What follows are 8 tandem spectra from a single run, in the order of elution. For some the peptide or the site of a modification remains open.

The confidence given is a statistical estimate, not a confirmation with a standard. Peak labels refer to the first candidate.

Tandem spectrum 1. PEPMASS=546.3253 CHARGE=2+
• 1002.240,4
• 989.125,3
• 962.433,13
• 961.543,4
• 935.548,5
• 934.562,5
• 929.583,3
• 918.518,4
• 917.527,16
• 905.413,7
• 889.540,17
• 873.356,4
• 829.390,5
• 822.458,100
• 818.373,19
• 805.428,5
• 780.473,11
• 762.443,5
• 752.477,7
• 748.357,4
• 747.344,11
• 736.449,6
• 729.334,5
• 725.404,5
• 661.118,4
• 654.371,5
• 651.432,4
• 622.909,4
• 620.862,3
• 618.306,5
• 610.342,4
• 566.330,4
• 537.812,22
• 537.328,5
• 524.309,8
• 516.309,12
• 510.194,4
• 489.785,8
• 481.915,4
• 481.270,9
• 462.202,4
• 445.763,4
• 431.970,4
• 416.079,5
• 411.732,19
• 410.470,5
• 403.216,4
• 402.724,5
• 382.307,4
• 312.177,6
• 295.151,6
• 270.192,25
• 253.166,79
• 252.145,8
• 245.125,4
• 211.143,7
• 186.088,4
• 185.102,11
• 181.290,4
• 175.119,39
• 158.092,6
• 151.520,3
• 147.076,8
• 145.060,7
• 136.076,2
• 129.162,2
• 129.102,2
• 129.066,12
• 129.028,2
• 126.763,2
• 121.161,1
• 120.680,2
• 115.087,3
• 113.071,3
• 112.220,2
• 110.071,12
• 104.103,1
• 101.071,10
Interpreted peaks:
- y1 +R, 175.119
- y2 +H, 312.177
- y5 +QLT, 654.371
- y6 +A, 725.404
- y7 +P, 822.458
- y7^2, 411.732
- y8^2 +R, 489.785
- b2 +IR, 270.192
- b7, 780.473
- b8 +H, 917.527
- y1-NH3, 158.092
- y2-NH3, 295.151
- y7-NH3, 805.428
- y7-H2O^2, 402.724
- y7-NH3^2, 403.216
- y8-NH3, 961.543
- y8-NH3^2, 481.270
- b2-NH3, 253.166
- a7, 752.477
- a8, 889.540
- precursor-NH3^2, 537.812
- imm. Q, 101.071
- imm. H, 110.071
Plausible peptides:
- IRPAQLTHR (99%)
Theoretical neutral mass: 1090.6360 Da
Mass error: +0.1 ppm
Bonds covered: 6 of 8

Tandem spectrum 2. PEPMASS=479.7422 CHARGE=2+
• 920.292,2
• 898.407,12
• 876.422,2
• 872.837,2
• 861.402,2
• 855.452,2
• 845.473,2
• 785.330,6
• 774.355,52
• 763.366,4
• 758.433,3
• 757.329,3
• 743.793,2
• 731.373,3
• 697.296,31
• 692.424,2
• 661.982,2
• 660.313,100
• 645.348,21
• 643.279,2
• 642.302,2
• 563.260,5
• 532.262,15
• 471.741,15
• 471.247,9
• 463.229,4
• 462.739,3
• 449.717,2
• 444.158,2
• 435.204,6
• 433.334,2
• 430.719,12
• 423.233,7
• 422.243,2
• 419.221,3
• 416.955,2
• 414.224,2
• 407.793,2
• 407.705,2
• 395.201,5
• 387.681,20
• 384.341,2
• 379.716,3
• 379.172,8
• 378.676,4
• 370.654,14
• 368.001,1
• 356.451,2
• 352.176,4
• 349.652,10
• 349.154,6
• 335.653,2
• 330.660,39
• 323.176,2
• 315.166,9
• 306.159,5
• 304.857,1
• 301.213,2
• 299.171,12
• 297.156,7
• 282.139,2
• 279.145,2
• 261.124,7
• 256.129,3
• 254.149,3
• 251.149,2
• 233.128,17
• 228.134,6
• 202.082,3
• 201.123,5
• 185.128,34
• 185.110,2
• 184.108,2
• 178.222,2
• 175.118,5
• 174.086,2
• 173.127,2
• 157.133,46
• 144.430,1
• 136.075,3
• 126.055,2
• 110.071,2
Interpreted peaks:
- y1 +R, 175.118
- y2 +M, 306.159
- y3 +E, 435.204
- y4 +Q, 563.260
- y5 +P, 660.313
- y5^2, 330.660
- y6 +N, 774.355
- y6^2, 387.681
- b2 +AL, 185.128
- b3 +N, 299.171
- y5-H2O, 642.302
- y6-NH3, 757.329
- y6-H2O^2, 378.676
- y6-NH3^2, 379.172
- a2, 157.133
- int(LN), 228.134
Plausible peptides:
- ALNPQEMR (99%)
Theoretical neutral mass: 957.4702 Da
Mass error: -0.4 ppm
Bonds covered: 6 of 7

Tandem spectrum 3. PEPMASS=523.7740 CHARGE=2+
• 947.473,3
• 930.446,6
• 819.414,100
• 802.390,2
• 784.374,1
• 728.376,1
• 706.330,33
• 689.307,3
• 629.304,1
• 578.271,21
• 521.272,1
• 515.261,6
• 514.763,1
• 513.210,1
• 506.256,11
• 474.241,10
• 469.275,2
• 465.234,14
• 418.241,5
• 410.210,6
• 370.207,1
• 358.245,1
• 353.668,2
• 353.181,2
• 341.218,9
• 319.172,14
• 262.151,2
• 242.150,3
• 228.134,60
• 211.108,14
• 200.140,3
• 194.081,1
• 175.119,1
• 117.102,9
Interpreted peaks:
- y1 +R, 175.119
- y2 +S, 262.151
- y3 +G, 319.172
- y4 +V, 418.241
- y5 +C(cam), 578.271
- y6 +Q, 706.330
- y6^2, 353.668
- y7 +L, 819.414
- y7^2, 410.210
- y8 +Q, 947.473
- y8^2, 474.241
- b2 +VQ, 228.134
- b3 +L, 341.218
- b4 +Q, 469.275
- b5 +C(cam), 629.304
- b6 +V, 728.376
- y6-NH3, 689.307
- y7-NH3, 802.390
- y8-NH3, 930.446
- y8-H2O^2, 465.234
- b2-NH3, 211.108
- a2, 200.140
- precursor-NH3^2, 515.261
- int(QL), 242.150
- int(QLQ), 370.207
Plausible peptides:
- VQLQC(cam)VGSR (99%)
Theoretical neutral mass: 1045.5339 Da
Mass error: -0.4 ppm
Bonds covered: 8 of 8

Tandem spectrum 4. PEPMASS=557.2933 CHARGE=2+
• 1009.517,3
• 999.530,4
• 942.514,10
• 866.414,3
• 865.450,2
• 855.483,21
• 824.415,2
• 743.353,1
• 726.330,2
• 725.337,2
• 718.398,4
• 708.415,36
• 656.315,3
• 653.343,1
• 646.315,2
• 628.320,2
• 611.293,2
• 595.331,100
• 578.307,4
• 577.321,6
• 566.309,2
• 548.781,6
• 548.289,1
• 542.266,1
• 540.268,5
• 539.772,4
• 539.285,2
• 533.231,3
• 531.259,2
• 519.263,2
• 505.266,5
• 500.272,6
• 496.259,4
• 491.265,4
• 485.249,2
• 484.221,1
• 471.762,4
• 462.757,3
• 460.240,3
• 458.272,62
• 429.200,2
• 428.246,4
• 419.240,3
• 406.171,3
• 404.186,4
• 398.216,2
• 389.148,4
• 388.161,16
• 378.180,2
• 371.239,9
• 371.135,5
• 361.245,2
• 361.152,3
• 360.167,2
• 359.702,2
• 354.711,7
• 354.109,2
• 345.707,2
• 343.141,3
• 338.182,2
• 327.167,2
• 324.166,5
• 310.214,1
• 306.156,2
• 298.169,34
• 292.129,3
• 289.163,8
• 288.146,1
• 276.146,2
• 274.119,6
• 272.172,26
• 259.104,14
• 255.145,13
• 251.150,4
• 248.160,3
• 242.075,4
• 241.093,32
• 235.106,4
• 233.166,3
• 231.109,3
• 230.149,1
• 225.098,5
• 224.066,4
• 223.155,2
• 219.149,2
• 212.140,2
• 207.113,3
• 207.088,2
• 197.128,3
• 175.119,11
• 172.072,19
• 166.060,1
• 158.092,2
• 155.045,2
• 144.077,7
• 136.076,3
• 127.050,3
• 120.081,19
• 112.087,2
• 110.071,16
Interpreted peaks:
- y1 +R, 175.119
- y2 +P, 272.172
- y3 +V, 371.239
- y4 +S, 458.272
- y5 +H, 595.331
- y5^2, 298.169
- y6 +I, 708.415
- y6^2, 354.711
- y7 +F, 855.483
- y7^2, 428.246
- y8 +S, 942.514
- y8^2, 471.762
- y9 +G, 999.530
- y9^2, 500.272
- b2 +NG, 172.072
- b3 +S, 259.104
- b4 +F, 406.171
- b6 +IH, 656.315
- b7 +S, 743.353
- y1-NH3, 158.092
- y2-NH3, 255.145
- y5-H2O, 577.321
- y5-NH3, 578.307
- y5-H2O^2, 289.163
- y6-H2O^2, 345.707
- y7-H2O^2, 419.240
- y8-H2O^2, 462.757
- y9-H2O^2, 491.265
- b2-NH3, 155.045
- b3-H2O, 241.093
- b3-NH3, 242.075
- b4-H2O, 388.161
- b4-NH3, 389.148
- b7-H2O, 725.337
- a2, 144.077
- a3, 231.109
- a4, 378.180
- a6, 628.320
- precursor-H2O^2, 548.289
- precursor-NH3^2, 548.781
- int(VP), 197.128
- int(HS-H2O), 207.088
- int(SF-CO), 207.113
- int(IH-CO), 223.155
- int(HS), 225.098
- int(SF), 235.106
- int(IH), 251.150
- int(GSF-H2O), 274.119
- int(GSF), 292.129
- int(HSV-H2O), 306.156
- int(HSV), 324.166
- int(IHS), 338.182
- int(FIH), 398.216
- int(SFIH), 485.249
- imm. H, 110.071
- imm. R-NH3, 112.087
- imm. F, 120.081
Plausible peptides:
- NGSFIHSVPR (99%)
Theoretical neutral mass: 1112.5727 Da
Mass error: -0.6 ppm
Bonds covered: 9 of 9

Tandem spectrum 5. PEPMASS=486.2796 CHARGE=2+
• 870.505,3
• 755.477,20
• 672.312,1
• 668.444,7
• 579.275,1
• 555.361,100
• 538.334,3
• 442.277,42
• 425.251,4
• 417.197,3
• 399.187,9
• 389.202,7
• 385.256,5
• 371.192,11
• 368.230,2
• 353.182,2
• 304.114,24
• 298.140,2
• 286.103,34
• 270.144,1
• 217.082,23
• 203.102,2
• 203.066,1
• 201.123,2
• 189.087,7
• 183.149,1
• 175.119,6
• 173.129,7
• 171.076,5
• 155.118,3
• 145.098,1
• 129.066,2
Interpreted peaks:
- y1 +R, 175.119
- y3 +PI, 385.256
- y4 +G, 442.277
- y5 +I, 555.361
- y6 +I, 668.444
- y7 +S, 755.477
- y8 +D, 870.505
- b2 +TD, 217.082
- b3 +S, 304.114
- b4 +I, 417.197
- y3-NH3, 368.230
- y4-NH3, 425.251
- y5-NH3, 538.334
- b3-H2O, 286.103
- b4-H2O, 399.187
- a2, 189.087
- a4, 389.202
- int(SI-CO), 173.129
- int(SI), 201.123
- int(DS), 203.066
Plausible peptides:
- TDSIIGPIR (99%)
Theoretical neutral mass: 970.5447 Da
Mass error: -0.1 ppm
Bonds covered: 7 of 8

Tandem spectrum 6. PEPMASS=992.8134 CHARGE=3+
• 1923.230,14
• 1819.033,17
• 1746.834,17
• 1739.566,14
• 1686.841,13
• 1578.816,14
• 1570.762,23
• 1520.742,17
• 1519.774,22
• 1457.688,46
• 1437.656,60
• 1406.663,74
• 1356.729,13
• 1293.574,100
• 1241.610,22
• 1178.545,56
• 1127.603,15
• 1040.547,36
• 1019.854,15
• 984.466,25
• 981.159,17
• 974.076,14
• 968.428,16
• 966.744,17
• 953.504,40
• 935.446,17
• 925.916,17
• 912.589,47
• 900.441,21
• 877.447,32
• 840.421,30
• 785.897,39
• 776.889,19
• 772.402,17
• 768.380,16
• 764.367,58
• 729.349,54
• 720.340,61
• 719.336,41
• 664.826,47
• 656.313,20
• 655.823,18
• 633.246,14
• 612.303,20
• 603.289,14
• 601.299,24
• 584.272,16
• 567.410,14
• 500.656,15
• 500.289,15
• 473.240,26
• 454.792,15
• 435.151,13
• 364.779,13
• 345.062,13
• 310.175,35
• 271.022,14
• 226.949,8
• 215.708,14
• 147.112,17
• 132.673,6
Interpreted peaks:
- y1 +K, 147.112
- y2 +Y, 310.175
- y3 +Y, 473.240
- y4 +Q, 601.299
- y5 +Y, 764.367
- y6 +I, 877.447
- y8 +WD, 1178.545
- y9 +D, 1293.574
- y10 +L, 1406.663
- b4, 500.289
- b7 +PEN, 840.421
- b8 +L, 953.504
- b9 +S, 1040.547
- b11 +SN, 1241.610
- b12^2 +S, 664.826
- b13 +E, 1457.688
- b13^2, 729.349
- b14 +I, 1570.762
- b14^2, 785.897
- y4-NH3, 584.272
- b11-H2O^2, 612.303
- b12-H2O^2, 655.823
- b12-NH3^2, 656.313
- b13-H2O^2, 720.340
- b14-H2O^2, 776.889
- b17-NH3^2, 984.466
Plausible peptides:
- LTERPENLSSNSEILDWDIYQYYK (99%)
Theoretical neutral mass: 2975.4189 Da
Mass error: -0.2 ppm
Bonds covered: 16 of 23

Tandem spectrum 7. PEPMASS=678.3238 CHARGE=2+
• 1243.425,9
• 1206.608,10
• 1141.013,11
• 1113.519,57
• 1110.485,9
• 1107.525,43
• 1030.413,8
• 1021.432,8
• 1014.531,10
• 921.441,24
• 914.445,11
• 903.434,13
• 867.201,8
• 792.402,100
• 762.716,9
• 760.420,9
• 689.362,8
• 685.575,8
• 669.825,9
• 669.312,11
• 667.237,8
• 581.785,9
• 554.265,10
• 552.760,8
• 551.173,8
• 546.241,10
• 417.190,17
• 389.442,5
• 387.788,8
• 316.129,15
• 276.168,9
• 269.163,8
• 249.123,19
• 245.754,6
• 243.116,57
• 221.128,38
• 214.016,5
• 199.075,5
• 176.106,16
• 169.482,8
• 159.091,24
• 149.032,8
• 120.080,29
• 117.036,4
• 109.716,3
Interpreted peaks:
- y6, 792.402
- y7 +E, 921.441
- y8 +W, 1107.525
- y8^2, 554.265
- b2 +FT, 249.123
- y7-H2O, 903.434
- b3-H2O, 417.190
- a2, 221.128
- precursor-H2O^2, 669.312
- int(WE), 316.129
- imm. F, 120.080
- imm. W, 159.091
Plausible peptides:
- FTWEPNFWTK (90%)
Theoretical neutral mass: 1354.6346 Da
Mass error: -1.2 ppm
Bonds covered: 3 of 9

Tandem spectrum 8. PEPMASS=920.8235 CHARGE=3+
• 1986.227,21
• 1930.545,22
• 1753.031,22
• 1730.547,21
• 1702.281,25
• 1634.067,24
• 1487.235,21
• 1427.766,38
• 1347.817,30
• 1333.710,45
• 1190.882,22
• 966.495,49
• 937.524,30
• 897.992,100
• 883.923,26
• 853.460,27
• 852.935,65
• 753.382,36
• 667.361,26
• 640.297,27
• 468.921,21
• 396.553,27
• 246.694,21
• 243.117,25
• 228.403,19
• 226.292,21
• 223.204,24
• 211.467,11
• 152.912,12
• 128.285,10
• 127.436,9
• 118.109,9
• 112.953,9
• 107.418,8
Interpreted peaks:
- y5, 640.297
- y6 +L, 753.382
- y8 +LA, 937.524
- y12, 1333.710
- y12^2, 667.361
- y17^2, 897.992
- b10, 966.495
- b15, 1427.766
Plausible peptides:
- LASPPSQGEVPPGPLPEAVLALYNSTR (60%)

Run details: Conditions of this sample: run type: standard. Dissociation method: HCD. Material: synthetic peptides.